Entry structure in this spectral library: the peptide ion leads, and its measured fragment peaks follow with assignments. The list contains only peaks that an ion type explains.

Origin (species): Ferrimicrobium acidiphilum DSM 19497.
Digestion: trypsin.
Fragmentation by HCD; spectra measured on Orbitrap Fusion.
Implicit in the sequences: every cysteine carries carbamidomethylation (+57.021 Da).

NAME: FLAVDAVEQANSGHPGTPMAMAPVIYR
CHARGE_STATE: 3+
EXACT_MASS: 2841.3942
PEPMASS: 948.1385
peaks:
233.165=30.3 a2+
261.160=41.4 b2+
286.140=8.8 int(AVD)
332.198=40.8 b3+
357.178=8.1 int(VEQ)
403.273=10.0 a4+
431.266=5.4 b4+
546.293=9.7 b5+
574.806=5.0 y10++
617.333=13.1 b6+
647.390=9.4 y5+
702.361=6.3 y13++
716.398=6.3 b7+
799.402=5.0 y15++
842.923=7.5 y16++
849.475=5.6 y7+
899.945=15.6 y17++
920.510=6.4 y8+
935.463=26.3 y18++
990.982=13.1 y19-NH3++
999.493=21.9 y19++
1055.016=11.3 y20-H2O++
1055.507=19.0 y20-NH3++
1064.014=58.0 y20++
1064.516=100.0 y20++ isotope
1113.549=38.5 y21++
1148.602=23.7 y10+
1149.067=33.6 y22++
1149.576=62.3 y22++ isotope
1198.070=14.6 y23-NH3++
1206.579=83.1 y23++
1247.593=5.0 y24-NH3++
1256.111=31.0 y24++
1291.631=45.8 y25++
1403.722=49.6 y13+
$$$$
Estimated confidence: very strong, 99%

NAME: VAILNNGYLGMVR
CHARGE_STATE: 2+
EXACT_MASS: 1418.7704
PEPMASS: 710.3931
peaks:
143.117=6.4 a2+
157.133=3.2 int(AI-CO)
171.112=20.2 b2+
175.118=6.2 y1+
185.127=3.8 int(AI)
199.180=6.9 int(IL-CO)
227.174=5.0 int(IL)
228.133=2.8 int(LN)
274.187=3.9 y2+
284.196=29.8 b3+
369.286=2.6 a4+
397.281=2.5 b4+
405.224=2.4 y3+
462.249=18.3 y4+
512.262=2.6 y9++
560.287=3.0 y10-NH3++
568.799=3.2 y10++
575.333=19.0 y5+
608.339=3.5 b6-NH3+
625.357=2.6 b6+
652.340=2.6 y12-NH3++
701.380=3.8 prec-H2O++
738.398=11.5 y6+
795.419=36.7 y7+
892.433=3.6 y8-NH3+
909.463=41.6 y8+
1006.482=14.9 y9-NH3+
1023.505=100.0 y9+
1119.564=12.4 y10-NH3+
1136.590=68.5 y10+
1232.647=3.4 y11-NH3+
1249.673=13.0 y11+
1320.694=3.5 y12+
$$$$
Estimated confidence: very strong, 99%